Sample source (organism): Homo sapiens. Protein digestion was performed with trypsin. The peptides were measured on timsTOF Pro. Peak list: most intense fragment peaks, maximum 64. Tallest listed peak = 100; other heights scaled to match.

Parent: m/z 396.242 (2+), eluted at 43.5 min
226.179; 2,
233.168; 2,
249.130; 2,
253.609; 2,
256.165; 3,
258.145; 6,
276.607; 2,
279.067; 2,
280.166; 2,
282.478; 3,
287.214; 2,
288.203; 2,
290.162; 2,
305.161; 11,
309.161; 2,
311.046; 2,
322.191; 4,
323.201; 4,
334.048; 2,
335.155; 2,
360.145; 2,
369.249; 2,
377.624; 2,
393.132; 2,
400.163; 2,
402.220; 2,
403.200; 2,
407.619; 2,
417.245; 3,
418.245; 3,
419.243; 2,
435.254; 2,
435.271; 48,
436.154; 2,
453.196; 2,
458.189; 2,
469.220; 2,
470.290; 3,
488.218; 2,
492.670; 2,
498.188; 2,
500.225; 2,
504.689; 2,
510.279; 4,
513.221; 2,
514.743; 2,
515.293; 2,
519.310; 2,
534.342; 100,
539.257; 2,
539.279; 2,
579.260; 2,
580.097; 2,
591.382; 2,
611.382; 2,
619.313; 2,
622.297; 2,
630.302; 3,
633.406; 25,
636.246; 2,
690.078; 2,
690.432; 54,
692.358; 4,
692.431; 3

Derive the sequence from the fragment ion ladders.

The precursor ion at m/z 396.242 carries charge 2+, so its neutral mass is 790.469 Da.

y ions, from the C-terminus, starting at water plus a proton (19.018):
y2 322.191: +303.173 = a gap that may be F + R (this step gives no order)
y3 435.271: +113.080 = L/I
y4 534.342: +99.071 = V
y5 633.406: +99.064 = V
y6 690.432: +57.026 = G
Whole peptide (MH+) minus the last y ion: 101.04 = T

b ions, from the N-terminus, starting at a proton (1.007):
b(n) 258.145: +257.138 = a gap that may be E + K, or R + T (this step gives no order)
b(n) 470.290: +212.145 = a gap that may be L/I + V (this step gives no order)
MH+ - H2O - last b ion: 303.18 = a gap that may be F + R (this step gives no order)

These steps get as far as TGVVL<303.173>, leaving the gaps open. Mass does not tell L from I, so L stands for either.

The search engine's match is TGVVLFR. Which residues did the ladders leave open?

Gap 303.173 -> FR (303.170)
Its calculated mass is 790.470 Da, and the precursor gives 790.469.

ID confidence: confident, 99%
Marked peaks: internal-GVV = 256.165, b(3)+ = 258.145, y(2)-NH3+ = 305.161, y(2)+ = 322.191, internal-GVVL = 369.249, y(3)-NH3+ = 418.245, y(3)+ = 435.271, b(5)+ = 470.290, y(4)+ = 534.342, y(5)+ = 633.406, y(6)+ = 690.432